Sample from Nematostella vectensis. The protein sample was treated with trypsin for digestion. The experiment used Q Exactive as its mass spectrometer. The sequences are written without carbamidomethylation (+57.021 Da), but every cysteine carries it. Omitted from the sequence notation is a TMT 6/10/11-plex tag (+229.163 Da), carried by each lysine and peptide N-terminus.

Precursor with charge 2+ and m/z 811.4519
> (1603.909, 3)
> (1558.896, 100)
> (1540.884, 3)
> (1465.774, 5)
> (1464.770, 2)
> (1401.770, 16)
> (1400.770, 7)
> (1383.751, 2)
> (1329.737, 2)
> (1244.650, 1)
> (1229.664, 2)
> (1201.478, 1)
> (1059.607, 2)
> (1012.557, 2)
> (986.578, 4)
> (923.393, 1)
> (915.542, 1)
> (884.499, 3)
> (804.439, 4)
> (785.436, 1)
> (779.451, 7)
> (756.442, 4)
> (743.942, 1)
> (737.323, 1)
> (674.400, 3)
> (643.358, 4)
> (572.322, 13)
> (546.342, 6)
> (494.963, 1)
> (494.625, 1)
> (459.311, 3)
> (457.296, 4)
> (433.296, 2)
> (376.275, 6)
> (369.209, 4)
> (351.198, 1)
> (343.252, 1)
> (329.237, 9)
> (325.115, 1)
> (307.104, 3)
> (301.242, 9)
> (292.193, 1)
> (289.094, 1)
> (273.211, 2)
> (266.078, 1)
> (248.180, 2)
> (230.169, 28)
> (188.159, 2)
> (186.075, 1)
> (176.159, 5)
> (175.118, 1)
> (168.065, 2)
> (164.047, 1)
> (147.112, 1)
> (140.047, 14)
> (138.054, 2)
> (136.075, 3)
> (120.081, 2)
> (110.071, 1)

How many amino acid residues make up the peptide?
10 residues.

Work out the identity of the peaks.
{"230.17": "cleaved tag", "572.32": "b3", "301.24": "a1", "329.24": "b1", "779.45": "p-CH4SO++", "546.34": "y3-CH4SO", "376.28": "y1", "643.36": "b4", "457.30": "b2", "986.58": "y7-CH4SO", "756.44": "b5", "459.31": "y2-CH4SO", "884.50": "b6", "674.40": "y4-CH4SO", "1012.56": "b7", "1229.66": "y9-CH4SO", "915.54": "y6-CH4SO"}

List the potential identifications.
VQDALQQSM[Oxidation]K
Match probability: 0.99